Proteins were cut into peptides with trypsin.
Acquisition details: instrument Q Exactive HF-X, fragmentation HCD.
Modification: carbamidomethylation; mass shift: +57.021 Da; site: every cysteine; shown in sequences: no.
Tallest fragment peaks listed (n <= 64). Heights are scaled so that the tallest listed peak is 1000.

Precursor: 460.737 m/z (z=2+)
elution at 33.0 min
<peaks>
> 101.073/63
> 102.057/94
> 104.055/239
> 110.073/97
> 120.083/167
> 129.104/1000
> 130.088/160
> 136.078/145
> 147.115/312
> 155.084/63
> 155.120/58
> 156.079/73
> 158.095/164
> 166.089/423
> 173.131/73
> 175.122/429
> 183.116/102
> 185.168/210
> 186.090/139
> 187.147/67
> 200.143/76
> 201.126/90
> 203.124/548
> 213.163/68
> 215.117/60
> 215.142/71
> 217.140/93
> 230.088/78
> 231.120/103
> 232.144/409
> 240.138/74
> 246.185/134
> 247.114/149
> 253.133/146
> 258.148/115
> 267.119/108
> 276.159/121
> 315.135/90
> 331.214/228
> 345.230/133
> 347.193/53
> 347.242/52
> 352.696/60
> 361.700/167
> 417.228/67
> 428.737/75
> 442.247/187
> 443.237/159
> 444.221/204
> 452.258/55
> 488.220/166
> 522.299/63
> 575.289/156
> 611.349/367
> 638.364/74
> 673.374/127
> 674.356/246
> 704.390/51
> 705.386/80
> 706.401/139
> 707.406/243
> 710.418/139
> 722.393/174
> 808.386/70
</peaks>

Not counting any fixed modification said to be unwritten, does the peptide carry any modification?
Yes, oxidation on M2 and deamidation on N4.

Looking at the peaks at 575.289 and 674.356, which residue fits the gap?
Gap: 99.067 | Match: valine (V) | Residue mass: 99.068

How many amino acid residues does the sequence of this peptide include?
Its length is 8 residues.

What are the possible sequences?
1) VM[Oxidation]VN[Deamidated]DLGR | firm, 98%

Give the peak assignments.
104.055 = immonium M, 158.095 = y1-NH3, 175.122 = y1, 183.116 = b2-CH4SO, 215.117 = y2-NH3, 232.144 = y2, 247.114 = b2, 345.230 = y3, 428.737 = parent-CH4SO(2+), 442.247 = y4-H2O, 575.289 = y5, 674.356 = y6

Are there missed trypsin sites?
No.